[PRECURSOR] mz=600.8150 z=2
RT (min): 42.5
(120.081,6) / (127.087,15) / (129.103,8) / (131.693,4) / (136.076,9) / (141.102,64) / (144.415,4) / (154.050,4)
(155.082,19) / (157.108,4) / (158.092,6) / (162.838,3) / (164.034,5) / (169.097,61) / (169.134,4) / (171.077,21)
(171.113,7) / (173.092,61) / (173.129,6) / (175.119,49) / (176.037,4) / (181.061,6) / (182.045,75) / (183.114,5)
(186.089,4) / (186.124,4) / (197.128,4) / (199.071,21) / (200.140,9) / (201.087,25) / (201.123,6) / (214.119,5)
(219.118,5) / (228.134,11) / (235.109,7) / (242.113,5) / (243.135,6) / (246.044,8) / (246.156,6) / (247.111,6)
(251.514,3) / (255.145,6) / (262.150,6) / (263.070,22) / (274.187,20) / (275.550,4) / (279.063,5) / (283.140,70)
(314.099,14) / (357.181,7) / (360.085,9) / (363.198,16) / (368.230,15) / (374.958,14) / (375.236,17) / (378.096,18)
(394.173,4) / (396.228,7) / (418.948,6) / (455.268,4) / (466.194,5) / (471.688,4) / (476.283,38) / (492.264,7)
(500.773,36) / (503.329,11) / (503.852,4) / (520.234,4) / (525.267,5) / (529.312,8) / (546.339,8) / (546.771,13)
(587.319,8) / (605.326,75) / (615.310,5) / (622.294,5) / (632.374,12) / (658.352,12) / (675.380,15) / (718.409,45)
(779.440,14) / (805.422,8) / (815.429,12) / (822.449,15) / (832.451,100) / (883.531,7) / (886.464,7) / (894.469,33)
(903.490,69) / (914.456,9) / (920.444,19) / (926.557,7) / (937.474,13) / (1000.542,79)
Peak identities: y7 = 832.45; y9 = 1000.54; y5 = 605.33; internal PAN = 283.14; y8 = 903.49; internal PA-28 = 141.10; a2 = 173.09; internal PA = 169.10; y1 = 175.12; y6 = 718.41; y4 = 476.28; y9^2 = 500.77; b2 = 201.09; y3 = 363.20; y7-17 = 815.43; internal NI = 228.13; internal NI-28 = 200.14; y5-18 = 587.32; y8-17 = 886.46; y9-17^2 = 492.26; internal IE = 243.14; y1-17 = 158.09; y2 = 262.15; internal PANIE = 525.27; b5-17 = 466.19; internal AN = 186.09; y1-18 = 157.11
First choice: AEPANIELTSR (0.99)
Modifications: none
Molecular formula: C50H85N15O19
Monoisotopic mass: 1199.6146 Da
Error: +0.7 ppm
Matched intensity: 56%
Cleavages seen: 9 of 10
Protein: Dynein axonemal heavy chain 7 (PTSG_07966, F2UGU8)
Residues: 672-682
Species: Salpingoeca rosetta
Observed mass: 1199.615 Da

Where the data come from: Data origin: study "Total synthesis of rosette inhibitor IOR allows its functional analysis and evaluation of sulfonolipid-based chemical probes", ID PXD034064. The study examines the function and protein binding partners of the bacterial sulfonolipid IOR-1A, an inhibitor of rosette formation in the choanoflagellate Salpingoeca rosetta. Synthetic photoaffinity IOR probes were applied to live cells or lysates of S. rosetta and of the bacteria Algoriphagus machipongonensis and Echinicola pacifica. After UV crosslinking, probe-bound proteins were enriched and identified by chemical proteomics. Proteins were proteolysed with trypsin.